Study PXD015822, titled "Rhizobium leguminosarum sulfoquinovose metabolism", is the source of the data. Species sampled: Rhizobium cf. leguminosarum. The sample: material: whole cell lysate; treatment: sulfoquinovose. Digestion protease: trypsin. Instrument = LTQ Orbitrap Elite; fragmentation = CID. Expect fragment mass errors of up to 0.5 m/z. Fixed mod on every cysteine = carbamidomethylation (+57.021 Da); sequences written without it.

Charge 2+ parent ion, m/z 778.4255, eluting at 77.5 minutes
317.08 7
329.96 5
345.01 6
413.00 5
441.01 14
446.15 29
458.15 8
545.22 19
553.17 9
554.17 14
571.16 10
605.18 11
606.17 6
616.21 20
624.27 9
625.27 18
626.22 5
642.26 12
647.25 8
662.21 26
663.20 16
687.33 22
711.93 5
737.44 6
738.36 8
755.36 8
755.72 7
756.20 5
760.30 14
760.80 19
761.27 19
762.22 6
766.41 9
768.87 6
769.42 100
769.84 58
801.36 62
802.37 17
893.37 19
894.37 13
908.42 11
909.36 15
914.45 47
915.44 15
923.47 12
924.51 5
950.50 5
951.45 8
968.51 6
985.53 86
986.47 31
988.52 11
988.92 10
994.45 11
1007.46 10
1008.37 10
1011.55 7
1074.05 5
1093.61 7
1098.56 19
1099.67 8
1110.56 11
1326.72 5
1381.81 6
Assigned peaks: {"345.01": "b3", "446.15": "y4", "458.15": "b4", "545.22": "y5", "553.17": "b5-18", "554.17": "b5-17", "571.16": "b5", "616.21": "y6", "624.27": "b6-18", "625.27": "b6-17", "626.22": "b6-17 13C", "642.26": "b6", "687.33": "y7", "737.44": "b7-18", "738.36": "b7-17", "755.36": "b7", "769.42": "precursor-18^2", "801.36": "y8", "802.37": "y8 13C", "914.45": "y9", "915.44": "y9 13C", "923.47": "b9-17", "924.51": "b9-17 13C", "968.51": "y10-17", "985.53": "y10", "986.47": "y10 13C", "994.45": "b10-17", "1011.55": "b10", "1093.61": "b11-17", "1098.56": "y11", "1099.67": "y11 13C", "1110.56": "b11", "1326.72": "y13", "1381.81": "b14"}
Candidate peptides: {"QTDLLALNAAVEAAR": "99%"}
Modified residues: none
Calculated mass: 1554.8366 Da
Explained intensity: 64%
Residues whose order the peaks leave open: Q1-T2, E12-A14